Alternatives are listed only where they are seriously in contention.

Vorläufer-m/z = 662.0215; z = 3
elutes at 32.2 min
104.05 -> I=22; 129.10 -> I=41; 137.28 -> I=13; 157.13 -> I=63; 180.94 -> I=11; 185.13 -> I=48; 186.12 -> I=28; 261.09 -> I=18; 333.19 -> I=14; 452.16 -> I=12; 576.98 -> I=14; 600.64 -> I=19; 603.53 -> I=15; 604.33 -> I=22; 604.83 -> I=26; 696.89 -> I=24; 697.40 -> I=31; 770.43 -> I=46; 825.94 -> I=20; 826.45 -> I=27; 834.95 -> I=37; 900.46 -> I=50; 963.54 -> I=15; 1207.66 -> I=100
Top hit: ALMEFGKPFGTQNFLKR - strong
Chemical formula: C92H142N24O23S; Error: +1.3 ppm; Bonds covered: 6 of 16; From protein: Carbon monoxide dehydrogenase (cooS, A0A4P9CC47); Protein positions: 149-165; Protein's organism: Eubacterium maltosivorans
Annotation:
  104.05 Imm-M
  157.13 a2
  185.13 b2
  186.12 internal GK
  261.09 internal ME
  333.19 internal FGK
  604.33 y10(2+)
  604.83 y10(2+) isotope
  696.89 y12(2+)
  697.40 y12(2+) isotope
  770.43 y13(2+)
  825.94 y14-H2O(2+)
  826.45 y14-NH3(2+)
  834.95 y14(2+)
  900.46 y15(2+)
  963.54 y8
  1207.66 y10

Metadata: The sample material stems from Eubacterium maltosivorans. Sample conditions: material: cells; medium: basal medium with 2.5 g/L peptone and 2.5 g/L yeast extract; treatment: betaine; dose: 20 mM; time: late exponential phase. Proteolytic enzyme: trypsin. These are HCD spectra acquired on Orbitrap Exploris 480.